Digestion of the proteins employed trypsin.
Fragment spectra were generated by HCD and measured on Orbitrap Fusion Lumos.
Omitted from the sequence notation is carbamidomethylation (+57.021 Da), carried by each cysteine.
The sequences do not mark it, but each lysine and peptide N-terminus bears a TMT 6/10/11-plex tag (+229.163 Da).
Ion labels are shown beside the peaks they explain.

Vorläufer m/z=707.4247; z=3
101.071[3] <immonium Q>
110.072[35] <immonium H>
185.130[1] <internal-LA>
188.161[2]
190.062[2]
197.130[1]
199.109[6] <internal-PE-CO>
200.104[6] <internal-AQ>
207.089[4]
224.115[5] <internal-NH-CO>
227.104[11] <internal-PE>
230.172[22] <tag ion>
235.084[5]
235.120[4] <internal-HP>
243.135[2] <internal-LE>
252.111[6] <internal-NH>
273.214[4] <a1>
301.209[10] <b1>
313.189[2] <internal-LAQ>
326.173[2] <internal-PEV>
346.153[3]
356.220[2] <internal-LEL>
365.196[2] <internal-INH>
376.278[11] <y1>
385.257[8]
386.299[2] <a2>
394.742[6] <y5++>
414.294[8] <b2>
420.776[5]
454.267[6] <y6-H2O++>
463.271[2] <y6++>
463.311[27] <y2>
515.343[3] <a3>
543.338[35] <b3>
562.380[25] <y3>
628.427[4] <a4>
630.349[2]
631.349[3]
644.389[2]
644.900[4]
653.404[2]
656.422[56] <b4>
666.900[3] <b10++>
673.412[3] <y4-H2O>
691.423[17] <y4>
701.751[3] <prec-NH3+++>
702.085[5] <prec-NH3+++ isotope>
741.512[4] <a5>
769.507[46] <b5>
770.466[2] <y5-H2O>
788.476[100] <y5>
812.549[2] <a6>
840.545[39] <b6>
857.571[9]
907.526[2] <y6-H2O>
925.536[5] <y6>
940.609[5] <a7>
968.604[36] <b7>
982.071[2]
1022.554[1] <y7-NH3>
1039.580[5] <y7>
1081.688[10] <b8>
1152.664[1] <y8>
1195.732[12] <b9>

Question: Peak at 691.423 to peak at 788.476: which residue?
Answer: They sit 97.053 apart, and that matches proline (P) (residue mass 97.053).

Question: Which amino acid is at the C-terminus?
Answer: Lysine, symbol K.

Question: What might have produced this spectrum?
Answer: ALELLAQINHPEVSK, very strong

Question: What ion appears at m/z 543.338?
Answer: At m/z 543.338 the ion is b3, which denotes the first 3 residues (ALE), charge 1+.

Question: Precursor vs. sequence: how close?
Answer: Calc. m/z 707.4208, error +5.5 ppm.